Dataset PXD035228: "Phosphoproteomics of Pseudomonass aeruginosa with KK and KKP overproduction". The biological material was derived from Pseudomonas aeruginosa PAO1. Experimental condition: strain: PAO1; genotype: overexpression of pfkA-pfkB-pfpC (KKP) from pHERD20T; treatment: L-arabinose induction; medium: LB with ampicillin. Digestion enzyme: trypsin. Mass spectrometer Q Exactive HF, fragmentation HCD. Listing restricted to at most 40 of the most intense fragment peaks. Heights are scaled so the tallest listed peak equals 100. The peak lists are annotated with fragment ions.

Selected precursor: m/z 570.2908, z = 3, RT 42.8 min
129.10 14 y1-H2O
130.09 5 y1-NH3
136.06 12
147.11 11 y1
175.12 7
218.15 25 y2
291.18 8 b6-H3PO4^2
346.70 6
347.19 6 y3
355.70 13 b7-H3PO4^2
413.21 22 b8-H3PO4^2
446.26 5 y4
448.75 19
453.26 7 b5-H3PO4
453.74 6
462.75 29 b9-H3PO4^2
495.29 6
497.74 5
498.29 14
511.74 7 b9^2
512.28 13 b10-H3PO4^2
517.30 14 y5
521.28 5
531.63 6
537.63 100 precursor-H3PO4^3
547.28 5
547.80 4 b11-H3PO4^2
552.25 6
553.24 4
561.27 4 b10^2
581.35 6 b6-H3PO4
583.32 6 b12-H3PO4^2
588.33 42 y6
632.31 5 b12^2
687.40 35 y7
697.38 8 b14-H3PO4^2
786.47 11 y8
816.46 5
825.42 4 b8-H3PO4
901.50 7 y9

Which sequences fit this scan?
GGRVT(ph)KEDVVAAVEAK
Probability: 99%

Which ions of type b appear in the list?
b9, b10 and b12.

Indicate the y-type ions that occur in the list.
y1, y2, y3, y4, y5, y6, y7, y8 and y9.